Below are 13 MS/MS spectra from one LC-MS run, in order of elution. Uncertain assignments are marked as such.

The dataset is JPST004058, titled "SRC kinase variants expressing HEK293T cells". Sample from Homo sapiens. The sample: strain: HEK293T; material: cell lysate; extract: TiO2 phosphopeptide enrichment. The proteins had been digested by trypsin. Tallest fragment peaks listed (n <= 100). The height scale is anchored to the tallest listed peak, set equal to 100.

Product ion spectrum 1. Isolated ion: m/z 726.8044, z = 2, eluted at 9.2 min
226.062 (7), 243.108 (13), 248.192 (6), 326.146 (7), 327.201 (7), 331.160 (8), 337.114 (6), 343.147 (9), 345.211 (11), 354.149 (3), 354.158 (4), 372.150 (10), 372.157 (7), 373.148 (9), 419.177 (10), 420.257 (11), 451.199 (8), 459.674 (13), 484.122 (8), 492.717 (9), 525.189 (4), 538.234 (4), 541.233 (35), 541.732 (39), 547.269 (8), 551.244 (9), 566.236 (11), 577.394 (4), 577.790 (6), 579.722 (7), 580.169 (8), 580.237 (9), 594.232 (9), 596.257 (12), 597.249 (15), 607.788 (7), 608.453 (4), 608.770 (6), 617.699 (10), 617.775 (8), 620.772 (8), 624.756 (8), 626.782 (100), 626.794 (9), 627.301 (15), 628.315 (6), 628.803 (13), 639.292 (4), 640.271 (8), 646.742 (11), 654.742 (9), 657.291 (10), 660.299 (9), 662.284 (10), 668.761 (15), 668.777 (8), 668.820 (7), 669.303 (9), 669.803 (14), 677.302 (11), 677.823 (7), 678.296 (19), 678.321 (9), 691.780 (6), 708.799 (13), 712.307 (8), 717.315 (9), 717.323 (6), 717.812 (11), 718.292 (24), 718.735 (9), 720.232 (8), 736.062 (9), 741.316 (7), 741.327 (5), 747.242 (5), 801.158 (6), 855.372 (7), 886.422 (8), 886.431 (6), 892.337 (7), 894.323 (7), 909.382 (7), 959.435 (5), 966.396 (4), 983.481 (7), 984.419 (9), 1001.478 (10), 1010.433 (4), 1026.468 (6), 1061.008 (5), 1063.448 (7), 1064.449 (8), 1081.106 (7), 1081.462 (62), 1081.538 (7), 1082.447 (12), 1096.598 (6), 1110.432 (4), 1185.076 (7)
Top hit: ENQPENSQT(+79.97)PTK
Assignment confidence: 65%
Next best: ENQPENS(+79.97)QTPTK (25%); ENQPENSQTPT(+79.97)K (5%)
Peak annotations (best match): 1081.462 (y9), 541.732 (y9^2 13C), 541.233 (y9^2), 718.292 (precursor-17^2), 596.257 (y10-18^2), 345.211 (y3), 717.812 (precursor-18^2), 662.284 (y11^2), 372.150 (b3), 419.177 (y7-18^2), 678.321 (precursor-98^2 13C), 984.419 (y8), 580.237 (b5-18), 1064.449 (y9-17), 451.199 (b4-18), 677.823 (precursor-98^2), 855.372 (y7), 1063.448 (y9-18), 327.201 (y3-18), 983.481 (y9-98), 741.316 (y6), 909.382 (b8-18), 886.431 (y8-98), 966.396 (y8-18), 1010.433 (b9-98)

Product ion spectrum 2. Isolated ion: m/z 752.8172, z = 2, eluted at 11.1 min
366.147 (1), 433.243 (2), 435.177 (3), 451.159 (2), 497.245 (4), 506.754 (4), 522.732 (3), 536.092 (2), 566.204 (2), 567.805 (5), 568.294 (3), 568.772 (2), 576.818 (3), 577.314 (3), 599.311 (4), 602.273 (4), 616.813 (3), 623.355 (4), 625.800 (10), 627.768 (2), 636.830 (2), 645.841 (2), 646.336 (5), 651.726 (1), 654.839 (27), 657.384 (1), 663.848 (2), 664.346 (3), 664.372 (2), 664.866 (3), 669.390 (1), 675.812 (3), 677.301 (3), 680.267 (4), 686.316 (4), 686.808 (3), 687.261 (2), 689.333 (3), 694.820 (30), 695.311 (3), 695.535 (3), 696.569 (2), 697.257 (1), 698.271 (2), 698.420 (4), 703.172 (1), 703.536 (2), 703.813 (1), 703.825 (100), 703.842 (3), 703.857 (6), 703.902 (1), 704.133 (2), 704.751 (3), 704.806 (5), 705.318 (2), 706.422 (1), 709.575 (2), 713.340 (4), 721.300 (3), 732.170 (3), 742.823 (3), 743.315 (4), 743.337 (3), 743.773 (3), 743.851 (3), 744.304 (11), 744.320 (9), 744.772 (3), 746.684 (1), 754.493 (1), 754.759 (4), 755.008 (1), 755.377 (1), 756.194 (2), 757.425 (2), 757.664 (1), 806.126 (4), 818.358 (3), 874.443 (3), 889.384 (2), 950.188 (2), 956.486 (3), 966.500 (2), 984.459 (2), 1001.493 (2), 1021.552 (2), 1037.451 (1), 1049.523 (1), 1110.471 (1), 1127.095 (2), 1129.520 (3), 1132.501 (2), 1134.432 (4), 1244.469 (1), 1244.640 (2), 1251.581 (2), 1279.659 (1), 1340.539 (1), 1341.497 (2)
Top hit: SS(+79.97)PVNRPSS(+79.97)ATNK
Assignment confidence: 50%
Next best: SS(+79.97)PVNRPS(+79.97)SATNK (25%); S(+79.97)SPVNRPSS(+79.97)ATNK (10%); S(+79.97)SPVNRPS(+79.97)SATNK (5%)
Peak annotations (best match): 703.825 (precursor-98^2), 744.304 (precursor-17^2), 625.800 (y11^2), 956.486 (y9-98), 576.818 (y11-98^2), 721.300 (b6), 818.358 (b7), 433.243 (y4), 451.159 (b4), 687.261 (y6), 1341.497 (b12-17), 1244.469 (b11), 1037.451 (y9-17)

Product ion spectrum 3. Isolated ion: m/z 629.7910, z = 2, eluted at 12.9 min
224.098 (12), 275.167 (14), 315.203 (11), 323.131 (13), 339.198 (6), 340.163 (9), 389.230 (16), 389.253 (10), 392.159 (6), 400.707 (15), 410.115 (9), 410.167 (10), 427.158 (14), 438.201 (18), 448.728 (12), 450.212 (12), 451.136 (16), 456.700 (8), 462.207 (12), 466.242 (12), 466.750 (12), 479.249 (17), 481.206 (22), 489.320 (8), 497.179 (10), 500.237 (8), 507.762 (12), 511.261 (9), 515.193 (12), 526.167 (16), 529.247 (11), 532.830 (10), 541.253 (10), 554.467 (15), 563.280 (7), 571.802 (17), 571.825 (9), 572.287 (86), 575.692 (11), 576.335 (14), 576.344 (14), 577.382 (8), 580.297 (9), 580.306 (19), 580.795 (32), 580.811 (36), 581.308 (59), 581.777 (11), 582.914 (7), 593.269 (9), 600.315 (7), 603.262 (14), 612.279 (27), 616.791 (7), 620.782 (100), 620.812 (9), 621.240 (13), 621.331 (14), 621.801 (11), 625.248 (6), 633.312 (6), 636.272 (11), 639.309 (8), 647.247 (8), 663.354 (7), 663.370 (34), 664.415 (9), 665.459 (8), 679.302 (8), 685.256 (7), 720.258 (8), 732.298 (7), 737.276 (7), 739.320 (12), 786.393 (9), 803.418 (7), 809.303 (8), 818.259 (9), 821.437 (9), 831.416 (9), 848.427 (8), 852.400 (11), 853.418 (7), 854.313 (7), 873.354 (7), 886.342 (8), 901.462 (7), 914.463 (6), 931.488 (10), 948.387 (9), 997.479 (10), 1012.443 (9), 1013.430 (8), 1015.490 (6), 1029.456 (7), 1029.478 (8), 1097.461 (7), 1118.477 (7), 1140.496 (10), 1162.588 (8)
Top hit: QTQS(+79.97)ASSTLQK
Assignment confidence: 80%
Next best: QT(+79.97)QSASSTLQK (15%)
Peak annotations (best match): 620.782 (precursor-18^2), 663.370 (y6), 580.795 (precursor-98^2), 576.335 (y5), 275.167 (y2), 466.242 (y9-98^2), 931.488 (y9-98), 1012.443 (y9-17), 340.163 (b3-18), 803.418 (y8-98), 1029.456 (y9)

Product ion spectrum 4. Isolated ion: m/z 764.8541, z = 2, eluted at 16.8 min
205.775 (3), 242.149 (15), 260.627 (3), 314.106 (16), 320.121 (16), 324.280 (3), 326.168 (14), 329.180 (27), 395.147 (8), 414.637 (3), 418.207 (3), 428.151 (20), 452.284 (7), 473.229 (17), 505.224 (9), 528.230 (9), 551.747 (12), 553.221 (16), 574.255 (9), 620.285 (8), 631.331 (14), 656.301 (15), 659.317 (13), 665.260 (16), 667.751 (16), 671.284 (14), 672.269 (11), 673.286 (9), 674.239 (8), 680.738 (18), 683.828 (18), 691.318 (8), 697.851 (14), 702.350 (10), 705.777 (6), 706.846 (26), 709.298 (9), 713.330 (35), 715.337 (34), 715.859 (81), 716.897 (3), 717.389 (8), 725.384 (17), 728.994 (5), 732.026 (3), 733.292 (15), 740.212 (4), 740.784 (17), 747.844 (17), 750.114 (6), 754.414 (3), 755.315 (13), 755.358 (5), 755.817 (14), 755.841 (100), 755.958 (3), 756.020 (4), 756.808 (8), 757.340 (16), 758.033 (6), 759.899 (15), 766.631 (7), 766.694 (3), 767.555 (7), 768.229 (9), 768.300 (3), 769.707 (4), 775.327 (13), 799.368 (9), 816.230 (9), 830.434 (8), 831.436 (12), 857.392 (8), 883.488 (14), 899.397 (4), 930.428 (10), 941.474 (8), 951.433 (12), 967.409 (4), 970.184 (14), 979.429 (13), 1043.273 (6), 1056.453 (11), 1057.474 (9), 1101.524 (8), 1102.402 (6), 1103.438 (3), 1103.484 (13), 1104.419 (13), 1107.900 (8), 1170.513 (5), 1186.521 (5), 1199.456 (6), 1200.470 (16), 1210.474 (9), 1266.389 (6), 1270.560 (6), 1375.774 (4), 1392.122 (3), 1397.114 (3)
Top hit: ETIEQEKRS(+79.97)EIS
Assignment confidence: 75%
Next best: ETIEQEKRSEIS(+79.97) (5%)
Peak annotations (best match): 755.841 (precursor-18^2), 715.859 (precursor-98^2), 473.229 (b4), 671.284 (y5), 326.168 (b3-18), 1056.453 (y8), 799.368 (y6), 691.318 (y11-18^2), 830.434 (y7-98)

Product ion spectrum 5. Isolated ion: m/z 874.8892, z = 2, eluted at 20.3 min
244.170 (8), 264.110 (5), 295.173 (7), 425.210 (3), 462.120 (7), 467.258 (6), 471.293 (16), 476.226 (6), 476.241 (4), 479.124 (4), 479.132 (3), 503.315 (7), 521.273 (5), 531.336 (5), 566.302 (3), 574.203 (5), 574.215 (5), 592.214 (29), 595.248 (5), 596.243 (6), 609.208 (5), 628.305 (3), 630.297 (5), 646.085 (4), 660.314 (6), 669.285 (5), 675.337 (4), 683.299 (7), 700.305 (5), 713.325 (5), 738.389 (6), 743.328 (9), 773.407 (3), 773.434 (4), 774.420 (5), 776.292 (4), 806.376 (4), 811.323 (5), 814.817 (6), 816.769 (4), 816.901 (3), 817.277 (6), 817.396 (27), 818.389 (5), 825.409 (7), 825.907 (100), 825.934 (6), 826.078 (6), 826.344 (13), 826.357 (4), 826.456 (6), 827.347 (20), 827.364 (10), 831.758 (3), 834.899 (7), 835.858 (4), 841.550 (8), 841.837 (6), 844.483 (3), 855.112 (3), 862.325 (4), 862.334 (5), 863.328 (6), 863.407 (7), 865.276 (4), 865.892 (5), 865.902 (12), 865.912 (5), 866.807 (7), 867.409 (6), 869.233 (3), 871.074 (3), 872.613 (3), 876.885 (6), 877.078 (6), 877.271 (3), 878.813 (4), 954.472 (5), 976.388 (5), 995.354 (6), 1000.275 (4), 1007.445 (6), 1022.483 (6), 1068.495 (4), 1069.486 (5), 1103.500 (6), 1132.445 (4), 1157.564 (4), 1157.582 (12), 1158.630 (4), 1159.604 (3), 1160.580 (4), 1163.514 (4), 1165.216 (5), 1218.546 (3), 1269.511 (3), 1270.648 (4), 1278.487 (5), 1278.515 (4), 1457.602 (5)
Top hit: S(+79.97)SHSLPSEASSQPQVK
Assignment confidence: 50%
Next best: SSHS(+79.97)LPSEASSQPQVK (20%); SS(+79.97)HSLPSEASSQPQVK (20%)
Peak annotations (best match): 825.907 (precursor-98^2), 592.214 (b5), 471.293 (y4), 1157.582 (y11), 826.456 (y8-18), 865.892 (precursor-18^2), 1278.487 (b12), 574.203 (b5-18), 976.388 (b9), 776.292 (b7), 1270.648 (y12), 1132.445 (b11-18), 773.407 (y7), 479.132 (b4)

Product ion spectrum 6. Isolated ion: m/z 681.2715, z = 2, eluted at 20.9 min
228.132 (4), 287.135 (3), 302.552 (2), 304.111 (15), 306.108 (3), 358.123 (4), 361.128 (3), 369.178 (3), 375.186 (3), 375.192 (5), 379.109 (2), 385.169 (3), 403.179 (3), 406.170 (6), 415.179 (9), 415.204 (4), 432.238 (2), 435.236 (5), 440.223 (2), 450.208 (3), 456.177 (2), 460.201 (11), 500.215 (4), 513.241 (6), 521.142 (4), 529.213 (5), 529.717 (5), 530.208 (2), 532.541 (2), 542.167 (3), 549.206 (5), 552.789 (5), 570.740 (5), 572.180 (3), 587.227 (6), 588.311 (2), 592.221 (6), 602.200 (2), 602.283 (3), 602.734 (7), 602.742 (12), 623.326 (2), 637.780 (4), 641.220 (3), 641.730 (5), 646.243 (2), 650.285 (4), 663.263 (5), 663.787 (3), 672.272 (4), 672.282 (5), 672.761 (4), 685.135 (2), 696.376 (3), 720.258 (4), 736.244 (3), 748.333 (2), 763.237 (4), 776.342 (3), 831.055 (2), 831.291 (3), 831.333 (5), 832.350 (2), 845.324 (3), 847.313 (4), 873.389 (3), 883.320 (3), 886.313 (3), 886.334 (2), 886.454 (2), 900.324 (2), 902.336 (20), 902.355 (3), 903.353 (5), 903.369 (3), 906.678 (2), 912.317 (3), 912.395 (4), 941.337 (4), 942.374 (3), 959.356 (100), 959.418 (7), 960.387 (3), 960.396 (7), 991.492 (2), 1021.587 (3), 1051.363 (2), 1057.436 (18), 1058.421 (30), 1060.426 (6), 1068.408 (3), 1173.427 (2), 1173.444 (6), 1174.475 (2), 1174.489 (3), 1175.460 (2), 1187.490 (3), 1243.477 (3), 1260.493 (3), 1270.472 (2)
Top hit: TSDVGGY(+79.97)YYEK
Assignment confidence: 85%
Next best: TSDVGGYYY(+79.97)EK (10%); TSDVGGYY(+79.97)YEK (5%)
Cleavages seen: 7 of 10
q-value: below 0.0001
Peak annotations (best match): 959.356 (y7), 1058.421 (y8), 902.336 (y6), 304.111 (b3), 460.201 (b5), 1173.444 (y9), 587.227 (y9^2), 529.717 (y8^2), 521.142 (GGY(+79.97)Y internal), 672.272 (precursor-18^2), 941.337 (y7-18), 672.761 (precursor-17^2), 375.186 (a4), 1243.477 (y10-17), 403.179 (b4), 845.324 (y5), 602.283 (y4), 385.169 (b4-18), 1260.493 (y10), 456.177 (YYE internal)

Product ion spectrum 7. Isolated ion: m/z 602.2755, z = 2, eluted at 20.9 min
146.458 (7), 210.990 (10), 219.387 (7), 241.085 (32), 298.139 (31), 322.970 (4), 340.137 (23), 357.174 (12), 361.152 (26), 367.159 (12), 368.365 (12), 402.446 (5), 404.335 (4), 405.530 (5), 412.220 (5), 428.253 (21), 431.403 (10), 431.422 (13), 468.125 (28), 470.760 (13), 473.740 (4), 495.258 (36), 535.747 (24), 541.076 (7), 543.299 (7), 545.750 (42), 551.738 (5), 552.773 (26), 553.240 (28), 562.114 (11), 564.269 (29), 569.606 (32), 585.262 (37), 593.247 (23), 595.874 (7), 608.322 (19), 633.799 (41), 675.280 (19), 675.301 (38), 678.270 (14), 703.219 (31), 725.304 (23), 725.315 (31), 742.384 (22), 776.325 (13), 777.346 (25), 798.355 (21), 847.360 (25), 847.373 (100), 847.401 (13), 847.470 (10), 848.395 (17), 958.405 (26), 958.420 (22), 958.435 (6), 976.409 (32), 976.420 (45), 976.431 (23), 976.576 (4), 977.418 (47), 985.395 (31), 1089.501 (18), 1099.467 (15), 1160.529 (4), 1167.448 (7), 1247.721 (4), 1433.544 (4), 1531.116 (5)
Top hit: NLEATY(+79.97)GTVR
Assignment confidence: 95%
Cleavages seen: 5 of 9
Peak annotations: 847.373 (y7), 976.409 (y8), 958.405 (y8-18), 675.280 (y5), 1089.501 (y9), 776.325 (y6), 357.174 (b3)

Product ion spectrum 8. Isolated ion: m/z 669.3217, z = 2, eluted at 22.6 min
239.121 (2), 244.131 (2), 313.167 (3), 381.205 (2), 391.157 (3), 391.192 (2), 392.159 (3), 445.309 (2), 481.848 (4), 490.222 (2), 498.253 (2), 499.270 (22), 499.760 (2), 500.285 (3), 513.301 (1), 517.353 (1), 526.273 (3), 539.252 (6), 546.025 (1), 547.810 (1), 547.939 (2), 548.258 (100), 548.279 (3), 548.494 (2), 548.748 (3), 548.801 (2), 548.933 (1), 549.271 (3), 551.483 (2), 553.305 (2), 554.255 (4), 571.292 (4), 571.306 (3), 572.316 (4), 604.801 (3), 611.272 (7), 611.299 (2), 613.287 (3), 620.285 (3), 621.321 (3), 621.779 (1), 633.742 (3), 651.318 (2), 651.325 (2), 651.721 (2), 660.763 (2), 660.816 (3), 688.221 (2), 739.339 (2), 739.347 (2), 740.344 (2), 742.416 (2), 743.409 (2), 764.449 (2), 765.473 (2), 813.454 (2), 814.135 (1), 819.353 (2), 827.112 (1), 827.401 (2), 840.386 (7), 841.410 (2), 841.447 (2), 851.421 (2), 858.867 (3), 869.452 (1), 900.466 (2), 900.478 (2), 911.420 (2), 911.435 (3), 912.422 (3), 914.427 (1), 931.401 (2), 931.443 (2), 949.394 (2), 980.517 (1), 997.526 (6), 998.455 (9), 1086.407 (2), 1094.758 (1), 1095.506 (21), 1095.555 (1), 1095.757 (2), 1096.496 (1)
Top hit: EIPSATQS(+79.97)PISK
Assignment confidence: 75%
Next best: EIPSATQSPIS(+79.97)K (25%)
Peak annotations (best match): 548.258 (y10^2), 499.270 (y10-98^2), 1095.506 (y10), 998.455 (y9), 840.386 (y7), 611.272 (y5), 997.526 (y10-98), 539.252 (y10-18^2), 604.801 (y11^2), 660.816 (precursor-17^2), 498.253 (b5), 742.416 (y7-98), 813.454 (y8-98), 900.478 (y9-98), 911.420 (y8), 739.339 (y6), 513.301 (y5-98)

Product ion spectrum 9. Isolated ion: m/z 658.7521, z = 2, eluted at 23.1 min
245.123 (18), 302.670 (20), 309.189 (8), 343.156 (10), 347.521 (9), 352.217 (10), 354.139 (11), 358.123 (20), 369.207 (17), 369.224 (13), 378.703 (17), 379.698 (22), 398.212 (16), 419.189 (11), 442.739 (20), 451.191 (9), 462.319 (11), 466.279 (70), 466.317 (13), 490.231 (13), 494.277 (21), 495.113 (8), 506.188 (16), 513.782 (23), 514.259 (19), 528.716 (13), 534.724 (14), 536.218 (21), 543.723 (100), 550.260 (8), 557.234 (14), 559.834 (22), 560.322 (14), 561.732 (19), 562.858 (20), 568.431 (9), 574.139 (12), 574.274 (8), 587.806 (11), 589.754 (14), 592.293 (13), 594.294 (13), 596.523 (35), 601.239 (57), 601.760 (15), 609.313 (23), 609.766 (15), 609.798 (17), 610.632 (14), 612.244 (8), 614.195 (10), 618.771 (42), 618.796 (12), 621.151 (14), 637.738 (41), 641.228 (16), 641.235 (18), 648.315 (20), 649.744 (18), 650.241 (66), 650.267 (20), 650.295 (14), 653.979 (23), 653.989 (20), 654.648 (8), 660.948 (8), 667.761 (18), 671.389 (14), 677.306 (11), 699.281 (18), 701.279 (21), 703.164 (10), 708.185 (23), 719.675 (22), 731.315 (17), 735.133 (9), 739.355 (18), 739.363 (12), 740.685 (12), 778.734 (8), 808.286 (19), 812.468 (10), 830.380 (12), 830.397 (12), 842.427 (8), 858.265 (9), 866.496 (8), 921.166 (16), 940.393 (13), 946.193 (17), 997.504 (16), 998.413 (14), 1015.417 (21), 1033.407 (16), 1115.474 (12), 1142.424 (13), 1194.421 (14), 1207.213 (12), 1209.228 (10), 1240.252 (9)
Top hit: DDSY(+79.97)FDRYR
Assignment confidence: 85%
Cleavages seen: 4 of 8
Peak annotations: 543.723 (y7^2), 650.241 (precursor-17^2), 601.239 (y8^2), 708.185 (b5), 609.313 (y4), 494.277 (y3), 649.744 (precursor-18^2), 739.355 (y5-17), 609.766 (precursor-98^2), 534.724 (y7-18^2), 592.293 (y4-17)

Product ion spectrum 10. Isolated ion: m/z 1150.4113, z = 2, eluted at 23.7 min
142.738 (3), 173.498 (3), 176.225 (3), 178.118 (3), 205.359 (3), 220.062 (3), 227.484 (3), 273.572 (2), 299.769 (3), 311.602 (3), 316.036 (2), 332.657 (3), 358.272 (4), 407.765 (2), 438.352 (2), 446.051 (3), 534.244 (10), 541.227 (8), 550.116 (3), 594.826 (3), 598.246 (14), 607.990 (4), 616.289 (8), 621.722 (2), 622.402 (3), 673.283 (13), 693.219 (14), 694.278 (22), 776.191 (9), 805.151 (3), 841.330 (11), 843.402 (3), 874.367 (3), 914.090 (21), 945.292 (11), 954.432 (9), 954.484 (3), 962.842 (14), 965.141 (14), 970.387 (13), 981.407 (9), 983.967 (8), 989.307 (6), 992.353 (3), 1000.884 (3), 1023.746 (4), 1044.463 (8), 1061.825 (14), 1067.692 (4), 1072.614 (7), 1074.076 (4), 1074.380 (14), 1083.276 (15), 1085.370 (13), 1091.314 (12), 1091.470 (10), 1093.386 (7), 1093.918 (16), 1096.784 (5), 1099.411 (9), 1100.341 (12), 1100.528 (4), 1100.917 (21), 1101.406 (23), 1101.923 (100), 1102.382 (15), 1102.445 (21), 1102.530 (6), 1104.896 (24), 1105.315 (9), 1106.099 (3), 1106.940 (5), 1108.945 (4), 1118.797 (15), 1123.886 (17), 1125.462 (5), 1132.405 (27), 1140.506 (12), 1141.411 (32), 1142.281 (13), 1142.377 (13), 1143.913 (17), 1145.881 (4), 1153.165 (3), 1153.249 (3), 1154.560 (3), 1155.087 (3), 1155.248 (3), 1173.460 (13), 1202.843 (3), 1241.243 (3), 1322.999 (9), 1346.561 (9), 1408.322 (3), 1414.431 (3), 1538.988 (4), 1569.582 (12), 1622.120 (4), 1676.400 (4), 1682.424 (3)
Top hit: GSDSSLS(+79.97)GNSDGGEEFC(+57.02)EEEK
Assignment confidence: 30%
Next best: GSDSS(+79.97)LSGNSDGGEEFC(+57.02)EEEK (25%); GSDSSLSGNS(+79.97)DGGEEFC(+57.02)EEEK (20%); GSDS(+79.97)SLSGNSDGGEEFC(+57.02)EEEK (10%)
Peak annotations (best match): 1141.411 (precursor-18^2), 1101.406 (precursor-98^2), 694.278 (y5), 598.246 (y10-18^2), 673.283 (b8-98), 970.387 (y7), 1569.582 (y14-17), 841.330 (y6), 534.244 (y4), 1099.411 (y8), 874.367 (b10-98)

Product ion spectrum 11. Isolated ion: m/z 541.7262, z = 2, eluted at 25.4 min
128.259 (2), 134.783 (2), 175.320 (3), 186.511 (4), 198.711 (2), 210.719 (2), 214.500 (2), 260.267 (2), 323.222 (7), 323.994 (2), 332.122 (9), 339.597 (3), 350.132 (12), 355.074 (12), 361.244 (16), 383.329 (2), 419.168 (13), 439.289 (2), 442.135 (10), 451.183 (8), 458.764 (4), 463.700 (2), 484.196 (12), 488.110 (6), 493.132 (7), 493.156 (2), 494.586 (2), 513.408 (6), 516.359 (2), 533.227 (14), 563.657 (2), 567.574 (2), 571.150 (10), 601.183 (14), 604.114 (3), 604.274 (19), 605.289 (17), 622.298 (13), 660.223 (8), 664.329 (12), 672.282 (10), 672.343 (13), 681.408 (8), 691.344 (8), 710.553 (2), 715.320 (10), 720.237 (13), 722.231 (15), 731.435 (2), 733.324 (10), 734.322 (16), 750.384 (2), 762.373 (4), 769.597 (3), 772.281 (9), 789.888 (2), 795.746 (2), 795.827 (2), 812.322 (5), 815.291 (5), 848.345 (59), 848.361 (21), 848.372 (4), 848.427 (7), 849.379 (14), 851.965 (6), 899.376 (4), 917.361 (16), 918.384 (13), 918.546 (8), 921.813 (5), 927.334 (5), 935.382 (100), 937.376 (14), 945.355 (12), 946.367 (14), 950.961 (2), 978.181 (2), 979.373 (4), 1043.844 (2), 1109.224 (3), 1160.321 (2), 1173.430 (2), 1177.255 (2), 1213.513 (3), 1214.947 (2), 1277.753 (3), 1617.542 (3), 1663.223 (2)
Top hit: FSDEY(+79.97)LTK
Assignment confidence: 99%
Cleavages seen: 5 of 7
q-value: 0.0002
Peak annotations: 935.382 (y7), 848.345 (y6), 604.274 (y4), 361.244 (y3), 917.361 (y7-18), 350.132 (b3), 733.324 (y5), 715.320 (y5-18), 332.122 (b3-18), 488.110 (DEY(+79.97) internal)

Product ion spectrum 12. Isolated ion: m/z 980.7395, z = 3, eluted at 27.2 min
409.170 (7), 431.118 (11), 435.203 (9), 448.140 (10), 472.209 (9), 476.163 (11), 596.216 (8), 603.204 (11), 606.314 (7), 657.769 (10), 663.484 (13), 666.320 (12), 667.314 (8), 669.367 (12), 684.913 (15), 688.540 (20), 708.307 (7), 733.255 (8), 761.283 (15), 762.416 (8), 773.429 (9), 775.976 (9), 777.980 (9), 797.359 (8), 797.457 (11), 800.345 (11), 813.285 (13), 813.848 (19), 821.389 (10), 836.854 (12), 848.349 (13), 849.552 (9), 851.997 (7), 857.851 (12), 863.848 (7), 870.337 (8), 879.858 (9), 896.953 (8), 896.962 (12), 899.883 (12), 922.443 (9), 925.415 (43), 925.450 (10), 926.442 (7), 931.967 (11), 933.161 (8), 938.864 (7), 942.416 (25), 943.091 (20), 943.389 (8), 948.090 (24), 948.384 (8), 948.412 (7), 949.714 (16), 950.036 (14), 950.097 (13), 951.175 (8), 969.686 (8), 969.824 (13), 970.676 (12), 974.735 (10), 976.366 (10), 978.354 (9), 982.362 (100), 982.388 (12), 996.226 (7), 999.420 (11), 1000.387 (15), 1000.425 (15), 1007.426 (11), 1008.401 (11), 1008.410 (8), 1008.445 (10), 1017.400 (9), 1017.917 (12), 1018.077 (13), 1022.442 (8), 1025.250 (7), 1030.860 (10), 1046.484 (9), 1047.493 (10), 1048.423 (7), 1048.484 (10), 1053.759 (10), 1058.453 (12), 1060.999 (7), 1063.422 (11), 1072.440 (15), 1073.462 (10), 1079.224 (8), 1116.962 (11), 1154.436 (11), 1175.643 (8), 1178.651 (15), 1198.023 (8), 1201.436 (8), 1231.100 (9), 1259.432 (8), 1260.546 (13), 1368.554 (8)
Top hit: RISSS(+79.97)SVQPC(+57.02)SEEVST(+79.97)PQDSLAQC(+57.02)K
Assignment confidence: 15%
Next best: RISS(+79.97)SSVQPC(+57.02)SEEVST(+79.97)PQDSLAQC(+57.02)K (10%); RIS(+79.97)SSSVQPC(+57.02)SEEVST(+79.97)PQDSLAQC(+57.02)K (10%); RISSS(+79.97)SVQPC(+57.02)SEEVS(+79.97)TPQDSLAQC(+57.02)K (10%)
Peak annotations (best match): 925.415 (b8), 948.090 (precursor-98^3), 813.848 (b14^2), 1072.440 (y18^2), 848.349 (b15-18^2), 1063.422 (y18-18^2), 821.389 (y7), 1047.493 (y9 13C), 657.769 (y11^2), 974.735 (precursor-18^3), 1046.484 (y9), 435.203 (y3), 879.858 (y15^2), 797.359 (b7), 1008.410 (y17^2), 938.864 (b16-18^2)

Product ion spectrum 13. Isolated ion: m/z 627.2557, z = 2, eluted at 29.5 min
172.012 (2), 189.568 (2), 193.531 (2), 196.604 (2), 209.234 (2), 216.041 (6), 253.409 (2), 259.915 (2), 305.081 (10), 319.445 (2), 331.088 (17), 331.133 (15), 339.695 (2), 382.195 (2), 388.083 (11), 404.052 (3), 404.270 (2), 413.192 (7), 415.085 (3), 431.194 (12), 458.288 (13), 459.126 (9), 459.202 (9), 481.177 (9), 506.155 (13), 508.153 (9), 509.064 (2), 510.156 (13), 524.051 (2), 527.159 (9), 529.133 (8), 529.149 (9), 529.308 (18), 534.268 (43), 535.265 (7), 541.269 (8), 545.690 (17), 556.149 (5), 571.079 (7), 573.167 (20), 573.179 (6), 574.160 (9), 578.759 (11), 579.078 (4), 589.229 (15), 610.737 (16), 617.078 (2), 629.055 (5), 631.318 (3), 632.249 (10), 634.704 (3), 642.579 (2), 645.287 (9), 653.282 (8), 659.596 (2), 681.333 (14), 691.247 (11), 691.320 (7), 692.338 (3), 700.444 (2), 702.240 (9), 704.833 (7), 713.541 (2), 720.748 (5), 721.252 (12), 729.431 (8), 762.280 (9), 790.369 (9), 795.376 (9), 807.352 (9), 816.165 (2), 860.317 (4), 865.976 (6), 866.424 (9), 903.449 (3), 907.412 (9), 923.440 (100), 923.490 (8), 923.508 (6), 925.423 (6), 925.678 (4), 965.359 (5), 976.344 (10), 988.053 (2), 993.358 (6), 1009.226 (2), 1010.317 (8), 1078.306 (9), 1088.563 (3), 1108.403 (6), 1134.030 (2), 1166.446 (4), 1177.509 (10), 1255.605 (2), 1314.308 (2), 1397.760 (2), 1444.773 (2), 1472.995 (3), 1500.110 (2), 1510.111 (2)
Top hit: SY(+79.97)GANFSWNK
Assignment confidence: 95%
Cleavages seen: 7 of 9
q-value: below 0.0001
Peak annotations: 923.440 (y8), 534.268 (y4), 573.167 (b5), 681.333 (y5), 388.083 (b3), 459.126 (b4), 866.424 (y7), 702.240 (b6-18), 795.376 (y6), 216.041 (imm Y(ph)), 993.358 (b8), 556.149 (b5-17), 1166.446 (y9)